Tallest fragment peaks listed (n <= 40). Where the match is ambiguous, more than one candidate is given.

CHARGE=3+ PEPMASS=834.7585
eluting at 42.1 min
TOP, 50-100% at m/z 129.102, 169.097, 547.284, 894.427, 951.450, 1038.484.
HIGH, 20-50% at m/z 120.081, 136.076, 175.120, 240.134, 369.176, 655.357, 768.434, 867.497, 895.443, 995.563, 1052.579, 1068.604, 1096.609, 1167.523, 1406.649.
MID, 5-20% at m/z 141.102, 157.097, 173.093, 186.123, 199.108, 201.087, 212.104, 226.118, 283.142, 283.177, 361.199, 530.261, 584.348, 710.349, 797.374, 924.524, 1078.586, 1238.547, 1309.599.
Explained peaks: y1 175.120, y5 547.284, y6 710.349, y7 797.374, y8 894.427, y9 951.450, y10 1038.484, y11 1167.523, y12 1238.547, y13 1309.599, y14 1406.649, b6 655.357, b7 768.434, b8 867.497, b9 924.524, b10 995.563, b11 1096.609, y5-NH3 530.261, b11-H2O 1078.586, VG-CO internal 129.102, PA-CO internal 141.102, VG internal 157.097, PA internal 169.097, AT internal 173.093, TP internal 199.108, AE internal 201.087, PAA internal 240.134, PAAE internal 369.176, imm. Y 136.076
Match: LADRQAIVGATPAAESGPSYPTSSR
ID confidence: firm, 99%
Modifications: none
Chemical formula: C106H172N32O38
Error: +1.1 ppm
Intensity explained: 82%
Observed mass: 2501.254 Da
Order not fixed by the main ion series: L1-A6, P21-S24

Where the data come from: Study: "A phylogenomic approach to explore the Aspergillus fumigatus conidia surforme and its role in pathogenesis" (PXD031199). Sample details: material: conidial surface peptides (trypsin shaving); medium: potato dextrose agar. The proteins underwent trypsin digestion. The mass spectrometer used for acquisition was Q Exactive HF.